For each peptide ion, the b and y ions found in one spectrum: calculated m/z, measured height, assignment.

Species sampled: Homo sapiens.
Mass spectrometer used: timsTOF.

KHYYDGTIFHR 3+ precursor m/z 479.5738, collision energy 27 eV
312.18 (rel. 13) [y2]
382.67 (rel. 27) [b6++]
423.22 (rel. 50) [y7++]
429.22 (rel. 29) [b3]
459.25 (rel. 100) [y3]
572.33 (rel. 25) [y4]
592.29 (rel. 35) [b4]
654.81 (rel. 48) [y10++]
673.38 (rel. 13) [y5]
707.31 (rel. 44) [b5]
730.40 (rel. 30) [y6]
764.34 (rel. 22) [b6]
845.43 (rel. 10) [y7]
865.38 (rel. 5) [b7]
978.47 (rel. 29) [b8]
1008.49 (rel. 5) [y8]
1171.55 (rel. 5) [y9]

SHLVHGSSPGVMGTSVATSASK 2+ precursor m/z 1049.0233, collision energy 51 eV
338.18 (rel. 34) [b3]
437.25 (rel. 71) [b4]
493.26 (rel. 40) [y5]
564.30 (rel. 34) [y6]
574.31 (rel. 100) [b5]
631.33 (rel. 45) [b6]
718.36 (rel. 44) [b7]
750.40 (rel. 25) [y8]
805.40 (rel. 78) [b8]
908.47 (rel. 72) [y10]
1039.51 (rel. 8) [y11]
1058.54 (rel. 19) [b11]
1292.65 (rel. 34) [y14]

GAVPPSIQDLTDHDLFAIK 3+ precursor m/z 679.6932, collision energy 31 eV
331.23 (rel. 30) [y3]
478.30 (rel. 40) [y4]
586.82 (rel. 94) [y10++]
591.39 (rel. 26) [y5]
644.33 (rel. 53) [y11++]
706.41 (rel. 19) [y6]
764.90 (rel. 28) [y13++]
843.47 (rel. 6) [y7]
856.95 (rel. 40) [y15++]
905.47 (rel. 100) [y16++]
1059.55 (rel. 15) [y9]

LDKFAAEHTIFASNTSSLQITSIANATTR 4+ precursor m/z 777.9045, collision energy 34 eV
229.12 (rel. 63) [b2]
377.21 (rel. 71) [y3]
448.25 (rel. 36) [y4]
504.28 (rel. 56) [b4]
507.26 (rel. 60) [b9++]
524.29 (rel. 92) [y10++]
562.29 (rel. 100) [y5]
633.33 (rel. 83) [y6]
637.33 (rel. 28) [b11++]
672.85 (rel. 75) [b12++]
716.37 (rel. 12) [b13++]
746.42 (rel. 52) [y7]
773.39 (rel. 52) [b14++]
775.40 (rel. 52) [b7]
823.91 (rel. 64) [b15++]
833.45 (rel. 87) [y8]
867.43 (rel. 73) [b16++]
910.94 (rel. 38) [b17++]
918.48 (rel. 42) [y18++]
934.50 (rel. 41) [y9]
967.49 (rel. 71) [b18++]
1013.51 (rel. 26) [b9]
1031.52 (rel. 44) [b19++]
1047.58 (rel. 69) [y10]
1048.55 (rel. 45) [y20++]
1126.59 (rel. 45) [b10]
1175.64 (rel. 41) [y11]

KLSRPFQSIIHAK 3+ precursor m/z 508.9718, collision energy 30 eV
355.21 (rel. 58) [y3]
468.29 (rel. 26) [y4]
472.77 (rel. 100) [b8++]
642.36 (rel. 87) [y11++]
654.38 (rel. 90) [b11++]
668.41 (rel. 62) [y6]
689.90 (rel. 68) [b12++]
698.91 (rel. 82) [y12++]
729.44 (rel. 19) [b6]
796.47 (rel. 34) [y7]
944.53 (rel. 27) [b8]
1040.59 (rel. 39) [y9]
1057.62 (rel. 31) [b9]
1170.70 (rel. 15) [b10]

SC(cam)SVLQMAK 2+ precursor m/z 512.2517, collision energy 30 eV
248.07 (rel. 72) [b2]
335.10 (rel. 54) [b3]
349.19 (rel. 70) [y3]
590.33 (rel. 74) [y5]
675.31 (rel. 100) [b6]
689.40 (rel. 37) [y6]
776.43 (rel. 64) [y7]